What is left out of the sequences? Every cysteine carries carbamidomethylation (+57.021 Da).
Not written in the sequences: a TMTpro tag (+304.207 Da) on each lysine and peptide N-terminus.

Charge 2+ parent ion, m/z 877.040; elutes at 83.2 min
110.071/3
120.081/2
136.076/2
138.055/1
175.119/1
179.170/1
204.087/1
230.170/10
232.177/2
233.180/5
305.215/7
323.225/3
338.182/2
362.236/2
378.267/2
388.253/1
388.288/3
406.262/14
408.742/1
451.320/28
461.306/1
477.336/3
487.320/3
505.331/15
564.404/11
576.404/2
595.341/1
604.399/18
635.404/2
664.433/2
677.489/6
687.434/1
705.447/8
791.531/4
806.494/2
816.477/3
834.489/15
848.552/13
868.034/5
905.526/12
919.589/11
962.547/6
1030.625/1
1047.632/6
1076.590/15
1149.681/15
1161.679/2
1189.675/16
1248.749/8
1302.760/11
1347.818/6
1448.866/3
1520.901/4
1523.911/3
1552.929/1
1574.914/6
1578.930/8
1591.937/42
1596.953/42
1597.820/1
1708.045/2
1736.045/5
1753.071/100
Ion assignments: 451.320: y1, 564.404: y2, 677.489: y3, 791.531: y4, 848.552: y5, 919.589: y6, 1149.681: y8, 1248.749: y9, 1347.818: y10, 406.262: b1, 505.331: b2, 604.399: b3, 705.447: b4, 834.489: b5, 905.526: b6, 962.547: b7, 1076.590: b8, 1189.675: b9, 1302.760: b10, 1030.625: y7-18, 487.320: b2-18, 687.434: b4-18, 816.477: b5-18, 378.267: a1, 477.336: a2, 576.404: a3, 806.494: a5, 1161.679: a9, 868.034: prec-18^2, 1753.071: prec, 305.215: tag ion
Sequence: TVVTEAGNLLK
Confidence in the match: 99%
Modifications: only the fixed ones; Molecular formula: C66[13C]14H139N15[15N]4O23; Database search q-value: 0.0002; Organism: Rattus norvegicus; Order not fixed by the main ion series: none

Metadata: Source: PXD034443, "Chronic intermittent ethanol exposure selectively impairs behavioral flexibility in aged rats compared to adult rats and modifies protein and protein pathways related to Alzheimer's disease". Origin (species): Rattus norvegicus. Experimental condition: material: hippocampus; time: young adult (8 weeks old at start); tmt mix: ethanol gavage and water gavage rats; fraction: 9. The digest was prepared with trypsin. Acquired on Q Exactive HF.